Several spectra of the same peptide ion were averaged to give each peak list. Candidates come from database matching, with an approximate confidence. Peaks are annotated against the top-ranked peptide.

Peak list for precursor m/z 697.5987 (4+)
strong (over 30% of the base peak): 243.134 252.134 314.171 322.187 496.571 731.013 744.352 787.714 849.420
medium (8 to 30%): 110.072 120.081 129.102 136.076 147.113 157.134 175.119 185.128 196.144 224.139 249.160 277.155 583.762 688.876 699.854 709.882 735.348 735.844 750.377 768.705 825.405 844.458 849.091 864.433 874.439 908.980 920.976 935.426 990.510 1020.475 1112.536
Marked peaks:
* 175.12 = y(1) +R
* 322.19 = y(2) +F
* 744.35 = y(13)++
* 496.57 = y(13)+++
* 731.01 = y(19)+++
* 768.71 = y(20)+++ +I
* 787.71 = y(21)+++ +G
* 825.41 = y(22)+++ +L
* 849.09 = y(23)+++ +A
* 243.13 = b(2) +LE
* 314.17 = b(3) +A
* 735.35 = y(13)-H2O++
* 735.84 = y(13)-NH3++
* 157.13 = int AL-CO
* 185.13 = int AL
* 120.08 = F immonium
* 849.42 = y(23)+++ iso1
Candidate: LEALGITTLLC[Carbamidomethyl]DPPRADRGDEGDFR 90%
Mods: carbamidomethylation on C11
Chemical formula: C118H191N35O41S
Explained intensity: 60%
Bonds covered: 8 of 24

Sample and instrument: Sample organism: Escherichia coli. Frag. method: HCD.